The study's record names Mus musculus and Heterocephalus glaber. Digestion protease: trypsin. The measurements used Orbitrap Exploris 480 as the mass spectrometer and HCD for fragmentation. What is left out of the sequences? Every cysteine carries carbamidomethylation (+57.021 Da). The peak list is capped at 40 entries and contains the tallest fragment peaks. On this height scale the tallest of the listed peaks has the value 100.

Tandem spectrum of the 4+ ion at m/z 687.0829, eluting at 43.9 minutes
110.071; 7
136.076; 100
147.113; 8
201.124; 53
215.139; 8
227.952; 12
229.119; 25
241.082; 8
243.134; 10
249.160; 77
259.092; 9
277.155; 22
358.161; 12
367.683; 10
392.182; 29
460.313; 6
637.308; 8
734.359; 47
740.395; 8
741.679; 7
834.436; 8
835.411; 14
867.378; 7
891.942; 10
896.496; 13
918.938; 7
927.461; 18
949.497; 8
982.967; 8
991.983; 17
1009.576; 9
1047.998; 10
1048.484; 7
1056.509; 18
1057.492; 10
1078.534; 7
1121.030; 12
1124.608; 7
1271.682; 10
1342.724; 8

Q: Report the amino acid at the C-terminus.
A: Residue: lysine (K).

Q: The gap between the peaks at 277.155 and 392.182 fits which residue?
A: The spacing of 115.027 matches aspartate (D), whose residue mass is 115.027.

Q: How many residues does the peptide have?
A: Residues: 24.

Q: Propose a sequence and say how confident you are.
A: YLDLEEEADSTHAFDLGQNHSIIK
Estimated confidence: 99%

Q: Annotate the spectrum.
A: 147.113 -> y1 +K, 460.313 -> y4 +SII, 896.496 -> y8, 1009.576 -> y9 +L, 1124.608 -> y10 +D, 1271.682 -> y11 +F, 1342.724 -> y12 +A, 740.395 -> y13++ +H, 834.436 -> y15++ +ST, 891.942 -> y16++ +D, 927.461 -> y17++ +A, 991.983 -> y18++ +E, 1056.509 -> y19++ +E, 1121.030 -> y20++ +E, 277.155 -> b2 +YL, 392.182 -> b3 +D, 1047.998 -> y19-NH3++, 249.160 -> a2, 201.124 -> internal SI, 215.139 -> internal LE-CO, 229.119 -> internal LD, 241.082 -> internal EE-H2O, 243.134 -> internal LE, 259.092 -> internal EE, 358.161 -> internal DLE, 110.071 -> immonium H, 136.076 -> immonium Y

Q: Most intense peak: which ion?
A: The ion immonium Y accounts for m/z 136.076: the immonium ion of tyrosine.